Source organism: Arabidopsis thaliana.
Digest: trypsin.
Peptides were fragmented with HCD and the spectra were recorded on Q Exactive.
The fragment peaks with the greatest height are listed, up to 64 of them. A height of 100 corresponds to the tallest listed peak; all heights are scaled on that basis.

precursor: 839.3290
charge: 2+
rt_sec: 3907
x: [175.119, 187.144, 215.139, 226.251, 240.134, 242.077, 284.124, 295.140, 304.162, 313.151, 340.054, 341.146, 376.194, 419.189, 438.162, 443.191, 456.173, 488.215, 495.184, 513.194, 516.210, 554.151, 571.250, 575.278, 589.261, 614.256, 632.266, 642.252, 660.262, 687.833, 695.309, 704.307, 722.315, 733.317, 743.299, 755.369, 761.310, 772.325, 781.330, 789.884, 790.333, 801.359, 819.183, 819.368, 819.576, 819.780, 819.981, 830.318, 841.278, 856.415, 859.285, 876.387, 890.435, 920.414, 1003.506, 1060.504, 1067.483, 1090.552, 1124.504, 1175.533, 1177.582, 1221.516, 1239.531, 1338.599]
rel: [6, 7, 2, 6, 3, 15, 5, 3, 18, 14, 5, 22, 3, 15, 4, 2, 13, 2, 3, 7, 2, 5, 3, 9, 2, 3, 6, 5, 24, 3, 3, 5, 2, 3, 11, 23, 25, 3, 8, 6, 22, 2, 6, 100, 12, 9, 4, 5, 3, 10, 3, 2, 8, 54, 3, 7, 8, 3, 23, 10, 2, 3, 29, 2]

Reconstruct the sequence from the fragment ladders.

The precursor sits at m/z 839.3290 with charge 2+, so the neutral mass is 1676.643 Da.

y series read C-terminus first; origin at water plus a proton (19.018):
y1 175.119: +156.101 = R
y2 304.162: +129.043 = E
y3 419.189: +115.027 = D
y ion 575.278: +156.089 = a gap, perhaps R, or G + V
y ion 722.315: +147.037 = M(+15.99)
y ion 819.368: +97.053 = P
y ion 920.414: +101.046 = T
y ion 1067.483: +147.069 = F
y ion 1124.504: +57.021 = G
y ion 1239.531: +115.027 = D
y ion 1338.599: +99.068 = V
Delta mass, final y ion to intact peptide (MH+): 339.05 = a gap of unknown composition

b-ion ladder, read starting at the N-terminus, from a single proton (1.007):
b ion 340.054: +339.047 = a gap of unknown composition
b ion 554.151: +214.097 = a gap, perhaps D + V
b ion 859.285: +305.134 = a gap of unknown composition

What the steps support is <339.047>VDGFTPM(+15.99)<156.089>DER; they leave the rest open.

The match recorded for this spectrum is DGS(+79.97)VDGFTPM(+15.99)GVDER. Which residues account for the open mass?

339.047: DGS(+79.97), 339.047 by calculation
156.089: GV, 156.090 by calculation
Calculated mass 1676.639 Da; observed 1676.643 Da.

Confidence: 99%
Annotation: 175.119 (y1), 242.077 (b3-H3PO4), 304.162 (y2), 340.054 (b3), 341.146 (b4-H3PO4), 419.189 (y3), 456.173 (b5-H3PO4), 513.194 (b6-H3PO4), 516.210 (internal PM(+15.99)GVD), 554.151 (b5), 575.278 (y5), 660.262 (b7-H3PO4), 704.307 (y6-H2O), 722.315 (y6), 755.369 (y7-CH4SO), 761.310 (b8-H3PO4), 790.333 (parent-H3PO4++), 801.359 (y7-H2O), 819.368 (y7), 830.318 (parent-H2O++), 841.278 (b8-H2O), 856.415 (y8-CH4SO), 859.285 (b8), 920.414 (y8), 1060.504 (y10-CH4SO), 1067.483 (y9), 1124.504 (y10), 1175.533 (y11-CH4SO), 1221.516 (y11-H2O), 1239.531 (y11), 1338.599 (y12)